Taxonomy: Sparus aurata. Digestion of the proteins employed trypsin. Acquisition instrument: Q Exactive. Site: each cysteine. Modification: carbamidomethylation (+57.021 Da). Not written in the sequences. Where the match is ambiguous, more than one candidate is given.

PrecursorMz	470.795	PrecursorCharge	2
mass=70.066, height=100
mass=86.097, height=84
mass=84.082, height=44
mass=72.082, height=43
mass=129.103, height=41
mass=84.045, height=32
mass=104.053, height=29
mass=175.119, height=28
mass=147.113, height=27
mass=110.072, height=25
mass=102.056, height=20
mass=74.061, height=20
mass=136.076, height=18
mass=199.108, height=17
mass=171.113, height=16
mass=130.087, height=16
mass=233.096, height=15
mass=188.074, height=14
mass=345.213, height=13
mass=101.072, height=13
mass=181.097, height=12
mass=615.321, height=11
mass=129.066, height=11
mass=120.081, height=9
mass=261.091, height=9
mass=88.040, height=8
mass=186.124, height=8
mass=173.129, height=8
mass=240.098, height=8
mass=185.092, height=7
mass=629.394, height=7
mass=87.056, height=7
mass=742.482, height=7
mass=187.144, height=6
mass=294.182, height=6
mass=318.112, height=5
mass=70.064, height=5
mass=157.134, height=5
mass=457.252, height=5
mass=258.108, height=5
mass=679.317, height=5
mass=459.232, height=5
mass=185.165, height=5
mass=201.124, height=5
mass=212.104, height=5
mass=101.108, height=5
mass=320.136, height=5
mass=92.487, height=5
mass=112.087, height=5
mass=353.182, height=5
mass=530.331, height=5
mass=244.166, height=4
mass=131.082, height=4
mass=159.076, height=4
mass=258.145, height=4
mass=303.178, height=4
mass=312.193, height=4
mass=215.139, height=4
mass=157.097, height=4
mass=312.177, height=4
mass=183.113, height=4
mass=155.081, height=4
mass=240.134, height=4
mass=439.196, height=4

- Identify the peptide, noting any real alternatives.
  {"TPIVIVGNK": 0.95}

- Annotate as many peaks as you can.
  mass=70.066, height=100 [imm P]
mass=86.097, height=84 [imm L/I]
mass=84.082, height=44 [imm K-NH3]
mass=72.082, height=43 [imm V]
mass=129.103, height=41 [y1-H2O]
mass=84.045, height=32 [n/a]
mass=104.053, height=29 [n/a]
mass=175.119, height=28 [n/a]
mass=147.113, height=27 [y1]
mass=110.072, height=25 [n/a]
mass=102.056, height=20 [n/a]
mass=74.061, height=20 [a1]
mass=136.076, height=18 [n/a]
mass=199.108, height=17 [b2]
mass=171.113, height=16 [a2]
mass=130.087, height=16 [y1-NH3]
mass=233.096, height=15 [n/a]
mass=188.074, height=14 [n/a]
mass=345.213, height=13 [n/a]
mass=101.072, height=13 [n/a]
mass=181.097, height=12 [b2-H2O]
mass=615.321, height=11 [n/a]
mass=129.066, height=11 [n/a]
mass=120.081, height=9 [n/a]
mass=261.091, height=9 [n/a]
mass=88.040, height=8 [n/a]
mass=186.124, height=8 [n/a]
mass=173.129, height=8 [n/a]
mass=240.098, height=8 [n/a]
mass=185.092, height=7 [n/a]
mass=629.394, height=7 [y6]
mass=87.056, height=7 [imm N]
mass=742.482, height=7 [y7]
mass=187.144, height=6 [n/a]
mass=294.182, height=6 [b3-H2O]
mass=318.112, height=5 [n/a]
mass=70.064, height=5 [n/a]
mass=157.134, height=5 [n/a]
mass=457.252, height=5 [n/a]
mass=258.108, height=5 [n/a]
mass=679.317, height=5 [n/a]
mass=459.232, height=5 [n/a]
mass=185.165, height=5 [n/a]
mass=201.124, height=5 [n/a]
mass=212.104, height=5 [n/a]
mass=101.108, height=5 [imm K]
mass=320.136, height=5 [n/a]
mass=92.487, height=5 [n/a]
mass=112.087, height=5 [n/a]
mass=353.182, height=5 [n/a]
mass=530.331, height=5 [y5]
mass=244.166, height=4 [n/a]
mass=131.082, height=4 [n/a]
mass=159.076, height=4 [n/a]
mass=258.145, height=4 [n/a]
mass=303.178, height=4 [n/a]
mass=312.193, height=4 [b3]
mass=215.139, height=4 [n/a]
mass=157.097, height=4 [internal-VG]
mass=312.177, height=4 [n/a]
mass=183.113, height=4 [n/a]
mass=155.081, height=4 [n/a]
mass=240.134, height=4 [n/a]
mass=439.196, height=4 [n/a]

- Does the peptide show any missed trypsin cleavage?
  No site was missed.

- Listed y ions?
  y1, y5, y6 and y7.